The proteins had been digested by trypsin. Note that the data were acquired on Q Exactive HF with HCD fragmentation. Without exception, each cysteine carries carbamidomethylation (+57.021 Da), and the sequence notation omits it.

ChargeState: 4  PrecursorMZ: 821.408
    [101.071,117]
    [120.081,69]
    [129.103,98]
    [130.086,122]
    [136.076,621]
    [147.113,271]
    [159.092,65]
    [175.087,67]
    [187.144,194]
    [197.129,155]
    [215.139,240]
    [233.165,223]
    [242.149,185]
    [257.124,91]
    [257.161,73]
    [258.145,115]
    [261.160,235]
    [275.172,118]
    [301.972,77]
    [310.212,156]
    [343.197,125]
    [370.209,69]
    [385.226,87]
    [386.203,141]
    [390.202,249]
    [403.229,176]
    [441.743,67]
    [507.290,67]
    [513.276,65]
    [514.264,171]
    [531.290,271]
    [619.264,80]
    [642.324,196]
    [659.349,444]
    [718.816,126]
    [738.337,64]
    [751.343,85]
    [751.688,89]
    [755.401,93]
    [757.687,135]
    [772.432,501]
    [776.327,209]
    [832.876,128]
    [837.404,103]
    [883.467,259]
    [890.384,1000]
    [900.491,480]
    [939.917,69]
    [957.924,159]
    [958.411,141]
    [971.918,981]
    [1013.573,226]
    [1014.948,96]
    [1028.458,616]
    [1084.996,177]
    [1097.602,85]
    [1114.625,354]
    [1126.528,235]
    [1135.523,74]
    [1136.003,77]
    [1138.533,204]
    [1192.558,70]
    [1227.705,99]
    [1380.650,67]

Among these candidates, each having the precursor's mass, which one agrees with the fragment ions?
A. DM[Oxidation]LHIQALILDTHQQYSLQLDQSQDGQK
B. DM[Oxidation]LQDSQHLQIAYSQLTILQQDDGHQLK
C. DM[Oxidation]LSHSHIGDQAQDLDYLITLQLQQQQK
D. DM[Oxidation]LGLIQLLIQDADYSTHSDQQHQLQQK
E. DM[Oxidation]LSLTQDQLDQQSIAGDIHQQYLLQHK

C, DM[Oxidation]LSHSHIGDQAQDLDYLITLQLQQQQK. Looking at matched b and y ions, we get 2 for A, 1 for B, 20 for C, 8 for D and 1 for E.

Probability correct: 0.99
Annotated peaks: 147.113 = y1+ +K | 275.172 = y2+ +Q | 403.229 = y3+ +Q | 531.290 = y4+ +Q | 659.349 = y5+ +Q | 772.432 = y6+ +L | 900.491 = y7+ +Q | 1013.573 = y8+ +L | 507.290 = y8++ | 1114.625 = y9+ +T | 1227.705 = y10+ +I | 619.264 = b11++ | 718.816 = b13++ +AQ | 776.327 = b14++ +D | 832.876 = b15++ +L | 890.384 = b16++ +D | 971.918 = b17++ +Y | 1028.458 = b18++ +L | 1084.996 = b19++ +I | 1135.523 = b20++ +T | 129.103 = y1-H2O+ | 130.086 = y1-NH3+ | 257.161 = y2-H2O+ | 258.145 = y2-NH3+ | 386.203 = y3-NH3+ | 513.276 = y4-H2O+ | 514.264 = y4-NH3+ | 642.324 = y5-NH3+ | 755.401 = y6-NH3+ | 883.467 = y7-NH3+ | 1097.602 = y9-NH3+ | 1126.528 = b20-H2O++ | 187.144 = IT-CO internal | 197.129 = IT-H2O internal | 215.139 = IT internal | 242.149 = LQ internal | 257.124 = QQ internal | 343.197 = TLQ internal | 370.209 = QLQ internal | 101.071 = imm(Q) | 136.076 = imm(Y)
Apparently also in the isolation window: IFEISDVVM[Oxidation]LDESK, charge 2, m/z 820.91; its peaks: 261.160 = b2+ | 390.202 = b3+ | 738.337 = y6+ | 837.404 = y7+ | 1138.533 = y10+ | 1380.650 = y12+